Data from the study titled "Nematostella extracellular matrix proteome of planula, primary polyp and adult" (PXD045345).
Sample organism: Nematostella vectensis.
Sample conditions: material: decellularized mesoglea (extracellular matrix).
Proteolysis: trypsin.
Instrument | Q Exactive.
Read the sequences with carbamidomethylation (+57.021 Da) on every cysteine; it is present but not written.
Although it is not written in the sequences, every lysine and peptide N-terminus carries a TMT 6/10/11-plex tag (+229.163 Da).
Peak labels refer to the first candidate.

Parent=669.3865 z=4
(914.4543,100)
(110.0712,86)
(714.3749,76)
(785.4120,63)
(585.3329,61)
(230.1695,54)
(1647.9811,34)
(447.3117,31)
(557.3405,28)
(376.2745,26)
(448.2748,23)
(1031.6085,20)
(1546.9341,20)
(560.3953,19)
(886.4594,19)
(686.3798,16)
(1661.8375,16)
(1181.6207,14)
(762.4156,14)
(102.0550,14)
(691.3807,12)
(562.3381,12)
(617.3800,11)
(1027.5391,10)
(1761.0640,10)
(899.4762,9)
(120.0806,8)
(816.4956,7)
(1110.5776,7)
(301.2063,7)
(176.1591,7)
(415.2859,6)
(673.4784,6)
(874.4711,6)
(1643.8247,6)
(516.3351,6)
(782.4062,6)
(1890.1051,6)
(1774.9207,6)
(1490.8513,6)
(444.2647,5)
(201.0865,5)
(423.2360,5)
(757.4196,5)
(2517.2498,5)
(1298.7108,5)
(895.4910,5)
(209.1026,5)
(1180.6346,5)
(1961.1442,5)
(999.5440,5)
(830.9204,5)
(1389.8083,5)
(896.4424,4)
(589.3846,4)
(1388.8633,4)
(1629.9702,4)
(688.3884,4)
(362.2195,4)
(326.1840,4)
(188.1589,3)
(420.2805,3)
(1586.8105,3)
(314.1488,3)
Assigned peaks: 102.0550 imm(E), 110.0712 imm(H), 120.0806 imm(F), 201.0865 int(EA), 230.1695 intact tag, 301.2063 b1, 376.2745 y1, 415.2859 int(GK), 420.2805 a2, 447.3117 y2, 448.2748 b2, 516.3351 int(TGK), 557.3405 a3, 560.3953 y3, 585.3329 b3, 617.3800 int(TTGK), 673.4784 y4, 686.3798 a4, 714.3749 b4, 757.4196 a5, 785.4120 b5, 886.4594 a6, 896.4424 b6-H2O, 914.4543 b6, 999.5440 a7, 1027.5391 b7, 1031.6085 y7, 1110.5776 b8-H2O, 1388.8633 y8, 1546.9341 y10, 1629.9702 y11-H2O, 1647.9811 y11, 1761.0640 y12, 1890.1051 y13, 1961.1442 y14
Proposed sequence: AFHEAEITTGKPTCLLAK
Posterior probability: 0.99
Calculated monoisotopic mass: 2673.5132 Da
Protein match: transketolase (NEMVEDRAFT_v1g87200, A7RMW9)
Stretches of unproven order: T9-G10, P12-C14